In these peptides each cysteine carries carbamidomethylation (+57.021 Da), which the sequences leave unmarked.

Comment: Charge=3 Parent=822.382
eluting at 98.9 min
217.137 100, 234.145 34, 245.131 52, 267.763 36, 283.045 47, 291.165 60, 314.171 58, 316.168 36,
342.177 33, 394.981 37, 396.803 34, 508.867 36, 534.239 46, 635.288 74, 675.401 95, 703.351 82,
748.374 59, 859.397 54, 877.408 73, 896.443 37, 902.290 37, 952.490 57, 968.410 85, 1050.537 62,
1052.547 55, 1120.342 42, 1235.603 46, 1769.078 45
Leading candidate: MIAAAQYYSSGSSTAVELTEEEK
Confidence: highly likely, 90%
Modifications: none
Chemical formula: C105H165N25O41S
Bonds covered: 7 of 22
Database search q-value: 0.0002
Protein: Aldehyde dehydrogenase 1 family member L1 (ALDH1L1, A0A671UEE5)
Taxon: Sparus aurata
Order taken from the database: M1-I2, A4-S12, S13-V16, E20-K23
Assigned peaks:
534.239 → y4+
635.288 → y5+ +T
748.374 → y6+ +L
877.408 → y7+ +E
1235.603 → y11+
245.131 → b2+ +MI
316.168 → b3+ +A
859.397 → y7-H2O+
217.137 → a2+
342.177 → int AAAQ

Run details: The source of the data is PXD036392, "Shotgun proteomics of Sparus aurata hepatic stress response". Material from Sparus aurata was analysed. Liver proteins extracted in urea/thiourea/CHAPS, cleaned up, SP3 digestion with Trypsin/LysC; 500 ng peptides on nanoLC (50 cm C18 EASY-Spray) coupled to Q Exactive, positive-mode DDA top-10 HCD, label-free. Sample details: material: liver; trial: overcrowding; time: 54 days. The enzyme used for digestion was trypsin. Acquired on Q Exactive.